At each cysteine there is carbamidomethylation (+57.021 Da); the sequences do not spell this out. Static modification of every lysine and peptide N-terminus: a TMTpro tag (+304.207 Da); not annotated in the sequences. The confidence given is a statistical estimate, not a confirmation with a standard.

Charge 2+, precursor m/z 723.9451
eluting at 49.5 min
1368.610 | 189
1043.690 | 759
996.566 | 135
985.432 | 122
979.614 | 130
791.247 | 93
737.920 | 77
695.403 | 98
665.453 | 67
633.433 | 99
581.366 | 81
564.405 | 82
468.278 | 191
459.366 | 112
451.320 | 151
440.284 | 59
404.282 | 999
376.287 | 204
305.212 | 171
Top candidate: YLNSTLK
ID confidence: 99%
Formula: C54[13C]14H113N11[15N]4O18 | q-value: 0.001 | Protein: Activating signal cointegrator 1 complex subunit 3 (ASCC3, Q8N3C0) | Species: Homo sapiens | Observed mass: 1445.876 Da | Order not fixed by the main ion series: none
Annotated peaks: 305.212 = intact tag | 440.284 = a1 | 451.320 = y1 | 468.278 = b1 | 564.405 = y2 | 581.366 = b2 | 665.453 = y3 | 695.403 = b3 | 979.614 = y6 | 996.566 = b6

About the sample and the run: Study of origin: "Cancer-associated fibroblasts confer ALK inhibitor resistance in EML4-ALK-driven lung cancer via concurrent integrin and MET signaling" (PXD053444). Organism: Homo sapiens. enzyme=trypsin. Analysis was carried out on Q Exactive.